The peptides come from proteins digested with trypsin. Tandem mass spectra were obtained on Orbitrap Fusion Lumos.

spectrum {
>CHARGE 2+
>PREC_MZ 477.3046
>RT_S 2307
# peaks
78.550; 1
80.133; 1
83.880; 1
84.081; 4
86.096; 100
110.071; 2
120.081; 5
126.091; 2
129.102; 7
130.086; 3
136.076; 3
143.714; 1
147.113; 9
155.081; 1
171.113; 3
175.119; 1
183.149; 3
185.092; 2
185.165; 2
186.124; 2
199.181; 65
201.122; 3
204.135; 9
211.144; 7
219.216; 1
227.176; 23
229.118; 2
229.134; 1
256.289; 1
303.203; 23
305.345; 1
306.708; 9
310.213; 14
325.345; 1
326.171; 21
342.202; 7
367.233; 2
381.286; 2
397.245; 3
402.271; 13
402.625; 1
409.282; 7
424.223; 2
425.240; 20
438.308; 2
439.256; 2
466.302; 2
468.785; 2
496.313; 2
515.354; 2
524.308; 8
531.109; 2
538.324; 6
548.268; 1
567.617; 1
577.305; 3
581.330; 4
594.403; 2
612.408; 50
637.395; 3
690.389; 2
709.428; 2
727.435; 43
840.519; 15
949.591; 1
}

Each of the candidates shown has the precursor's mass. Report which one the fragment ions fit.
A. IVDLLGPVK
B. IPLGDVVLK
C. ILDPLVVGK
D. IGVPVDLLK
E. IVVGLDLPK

The answer is ILDPLVVGK, option C.

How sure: 99%
Annotated peaks: 86.096 [imm. L/I] | 199.181 [a2] | 612.408 [y6] | 727.435 [y7] | 303.203 [y3] | 227.176 [b2] | 326.171 [int. LDP] | 425.240 [int. DPLV] | 840.519 [y8] | 310.213 [int. PLV] | 402.271 [y4] | 306.708 [y6²⁺] | 147.113 [y1] | 204.135 [y2] | 211.144 [int. PL] | 409.282 [int. PLVV] | 342.202 [b3] | 129.102 [y1-H2O] | 84.081 [imm. K-NH3] | 130.086 [y1-NH3] | 183.149 [int. PL-CO] | 201.122 [int. LD-CO] | 229.118 [int. LD] | 515.354 [y5] | 186.124 [y2-H2O] | 439.256 [b4] | 709.428 [y7-H2O] | 466.302 [int. PLVVG]